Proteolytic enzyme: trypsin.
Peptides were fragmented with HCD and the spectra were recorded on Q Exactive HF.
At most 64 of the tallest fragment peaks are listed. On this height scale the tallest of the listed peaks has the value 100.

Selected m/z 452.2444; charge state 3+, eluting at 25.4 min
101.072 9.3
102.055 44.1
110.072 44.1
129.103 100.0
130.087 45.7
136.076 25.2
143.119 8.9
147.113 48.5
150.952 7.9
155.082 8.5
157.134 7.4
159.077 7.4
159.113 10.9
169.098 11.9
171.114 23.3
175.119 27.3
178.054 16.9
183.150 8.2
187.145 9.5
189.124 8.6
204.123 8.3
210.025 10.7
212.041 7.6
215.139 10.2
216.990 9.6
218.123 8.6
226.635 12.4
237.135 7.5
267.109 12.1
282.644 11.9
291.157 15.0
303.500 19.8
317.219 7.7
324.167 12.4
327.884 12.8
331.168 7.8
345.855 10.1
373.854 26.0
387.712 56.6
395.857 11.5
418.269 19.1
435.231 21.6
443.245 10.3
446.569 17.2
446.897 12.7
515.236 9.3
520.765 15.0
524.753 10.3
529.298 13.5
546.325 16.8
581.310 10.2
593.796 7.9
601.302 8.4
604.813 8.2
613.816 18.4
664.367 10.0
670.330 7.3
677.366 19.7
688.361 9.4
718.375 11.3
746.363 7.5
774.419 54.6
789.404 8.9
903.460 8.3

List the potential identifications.
#1 KSVHEPMQTGIK (firm, 99%)

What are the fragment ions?
y1 at 147.113; y3 at 317.219; y3 2+ at 159.113; y4 at 418.269; y5 at 546.325; y6 at 677.366; y7 at 774.419; y7 2+ at 387.712; y8 at 903.460; y9 2+ at 520.765; y11 2+ at 613.816; b4 2+ at 226.635; b5 at 581.310; b5 2+ at 291.157; b11 2+ at 604.813; y1-H2O at 129.103; y1-NH3 at 130.087; y5-NH3 at 529.298; b4-NH3 at 435.231; b4-NH3 2+ at 218.123; b5-NH3 2+ at 282.644; b6-NH3 2+ at 331.168; prec-NH3 3+ at 446.569; int. GI-CO at 143.119; int. TG at 159.077; int. GI at 171.114; int. VH at 237.135; int. HE at 267.109; int. SVH at 324.167; imm Q at 101.072; imm E at 102.055; imm H at 110.072

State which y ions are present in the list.
y1, y3, y4, y5, y6, y7, y8, y9 and y11.

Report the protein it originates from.
ATP synthase subunit alpha (atpA, A0A3D9KCR5, Cohnella phaseoli), residues 143 to 154.

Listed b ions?
b4, b5 and b11.

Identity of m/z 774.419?
The annotation at m/z 774.419 is y7, which stands for the last 7 residues (PMQTGIK), charge 1+.